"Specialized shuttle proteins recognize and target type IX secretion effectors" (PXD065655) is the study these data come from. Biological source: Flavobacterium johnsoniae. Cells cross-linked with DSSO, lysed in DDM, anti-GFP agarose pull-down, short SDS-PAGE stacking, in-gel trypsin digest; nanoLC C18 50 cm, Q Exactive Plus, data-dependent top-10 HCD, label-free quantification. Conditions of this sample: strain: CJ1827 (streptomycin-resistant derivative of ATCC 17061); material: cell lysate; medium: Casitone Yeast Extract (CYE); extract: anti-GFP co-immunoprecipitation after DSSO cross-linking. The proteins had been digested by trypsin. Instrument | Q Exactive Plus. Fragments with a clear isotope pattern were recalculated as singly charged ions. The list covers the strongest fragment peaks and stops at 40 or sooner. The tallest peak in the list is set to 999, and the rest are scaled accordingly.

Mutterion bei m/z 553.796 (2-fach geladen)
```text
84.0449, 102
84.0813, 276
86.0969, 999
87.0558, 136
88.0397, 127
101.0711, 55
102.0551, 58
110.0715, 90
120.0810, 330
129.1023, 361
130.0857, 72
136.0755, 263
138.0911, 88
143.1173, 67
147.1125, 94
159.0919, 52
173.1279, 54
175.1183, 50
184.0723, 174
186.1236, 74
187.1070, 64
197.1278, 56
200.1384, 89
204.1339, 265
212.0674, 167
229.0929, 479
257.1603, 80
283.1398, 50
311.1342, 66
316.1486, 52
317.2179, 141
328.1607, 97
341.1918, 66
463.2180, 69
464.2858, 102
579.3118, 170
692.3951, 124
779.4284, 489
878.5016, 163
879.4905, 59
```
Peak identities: no assignments
Putative peptide: unknown